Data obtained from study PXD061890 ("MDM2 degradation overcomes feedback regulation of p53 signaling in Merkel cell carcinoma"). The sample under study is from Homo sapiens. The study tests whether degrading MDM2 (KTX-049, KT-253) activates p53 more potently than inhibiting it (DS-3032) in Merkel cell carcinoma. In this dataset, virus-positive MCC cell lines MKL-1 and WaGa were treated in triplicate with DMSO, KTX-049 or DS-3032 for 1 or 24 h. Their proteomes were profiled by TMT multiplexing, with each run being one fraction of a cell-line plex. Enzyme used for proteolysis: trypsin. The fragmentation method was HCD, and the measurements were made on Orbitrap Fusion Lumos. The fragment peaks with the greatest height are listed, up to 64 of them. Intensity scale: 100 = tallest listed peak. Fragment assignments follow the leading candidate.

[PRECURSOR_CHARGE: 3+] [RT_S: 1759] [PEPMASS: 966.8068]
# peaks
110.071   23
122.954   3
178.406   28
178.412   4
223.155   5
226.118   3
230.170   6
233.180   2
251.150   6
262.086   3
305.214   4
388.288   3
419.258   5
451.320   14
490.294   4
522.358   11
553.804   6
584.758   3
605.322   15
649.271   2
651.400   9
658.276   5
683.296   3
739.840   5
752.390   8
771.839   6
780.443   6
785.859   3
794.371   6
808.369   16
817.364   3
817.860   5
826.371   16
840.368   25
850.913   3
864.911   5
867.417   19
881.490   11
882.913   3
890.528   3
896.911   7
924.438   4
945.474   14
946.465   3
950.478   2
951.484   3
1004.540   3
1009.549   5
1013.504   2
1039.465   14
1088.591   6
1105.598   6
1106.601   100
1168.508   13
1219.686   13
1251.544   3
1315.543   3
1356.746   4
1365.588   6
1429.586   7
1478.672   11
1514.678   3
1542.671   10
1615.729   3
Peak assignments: 451.320 y1 +K(+304.21); 522.358 y2 +A; 651.400 y3 +E; 780.443 y4 +E; 881.490 y5 +T; 1009.549 y6 +Q; 1106.601 y7 +P; 553.804 y7²⁺; 1219.686 y8 +L; 1356.746 y9 +H; 419.258 b1 +(+304.21)-N; 490.294 b2 +A; 605.322 b3 +D; 752.390 b4 +F; 867.417 b5 +D; 924.438 b6 +G; 1039.465 b7 +D; 1168.508 b8 +E; 1315.543 b9 +M(+15.99); 1429.586 b10 +N; 1542.671 b11 +L; 840.368 b12²⁺ +H; 896.911 b13²⁺ +L; 1088.591 y7-H2O; 1251.544 b9-CH4SO; 1365.588 b10-CH4SO; 1478.672 b11-CH4SO; 1615.729 b12-CH4SO; 1514.678 a11; 945.474 prec-CH4SO³⁺; 223.155 internal LH-CO; 226.118 internal PQ; 251.150 internal LH; 262.086 internal M(+15.99)N; 110.071 immonium H; 305.214 whole tag
Peptide: (+304.21)-NADFDGDEM(+15.99)NLHLPQTEEAK(+304.21), 99%
Chemical formula: C111[13C]14H194N28[15N]4O44S | Calculated mass: 2897.3998 Da | Precursor mass error: -0.4 ppm | From protein: DNA-directed RNA polymerase III subunit RPC1 (POLR3A, O14802) | Location: 497-516 | Measured neutral mass: 2897.399 Da | Order not fixed by the main ion series: none